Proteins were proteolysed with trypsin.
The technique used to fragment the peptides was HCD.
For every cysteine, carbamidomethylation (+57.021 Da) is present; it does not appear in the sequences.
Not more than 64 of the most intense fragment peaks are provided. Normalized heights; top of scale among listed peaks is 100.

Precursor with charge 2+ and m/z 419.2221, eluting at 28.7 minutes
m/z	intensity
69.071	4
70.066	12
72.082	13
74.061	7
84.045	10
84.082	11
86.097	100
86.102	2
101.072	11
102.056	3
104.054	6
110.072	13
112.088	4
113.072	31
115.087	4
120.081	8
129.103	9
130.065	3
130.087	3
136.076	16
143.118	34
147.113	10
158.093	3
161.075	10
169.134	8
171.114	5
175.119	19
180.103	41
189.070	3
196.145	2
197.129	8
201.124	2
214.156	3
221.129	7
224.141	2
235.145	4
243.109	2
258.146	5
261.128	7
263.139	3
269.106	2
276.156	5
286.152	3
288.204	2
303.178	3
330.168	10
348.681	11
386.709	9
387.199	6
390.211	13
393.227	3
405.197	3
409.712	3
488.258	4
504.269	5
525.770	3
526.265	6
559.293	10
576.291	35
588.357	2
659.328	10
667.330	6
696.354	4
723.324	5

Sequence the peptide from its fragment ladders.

The precursor ion at m/z 419.2221 carries charge 2+, so its neutral mass is 836.430 Da.

Here is the y series, read from the C-terminus and starting from water plus a proton (19.018):
y1 147.113: +128.095 = K
y2 276.156: +129.043 = E
y3 405.197: +129.041 = E
y4 504.269: +99.072 = V
y5 667.330: +163.061 = Y
Mass difference, last y ion to MH+: 170.11 = maybe A + V, or G + L/I; order not shown

What the steps support is <gap 170.11>YVEEK; they leave the rest open.

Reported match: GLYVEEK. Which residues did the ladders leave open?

GL accounts for the 170.11 gap (calc. 170.106).
Total: 836.428 Da calculated, 836.430 Da from the precursor.

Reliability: near certain, 98%
Interpreted peaks:
86.10	immonium L/I
143.12	a2
136.08	immonium Y
72.08	immonium V
84.08	immonium K-NH3
84.05	immonium E-H2O
147.11	y1
129.10	y1-H2O
667.33	y5
171.11	b2
276.16	y2
258.15	y2-H2O
504.27	y4
130.09	y1-NH3
405.20	y3
102.06	immonium E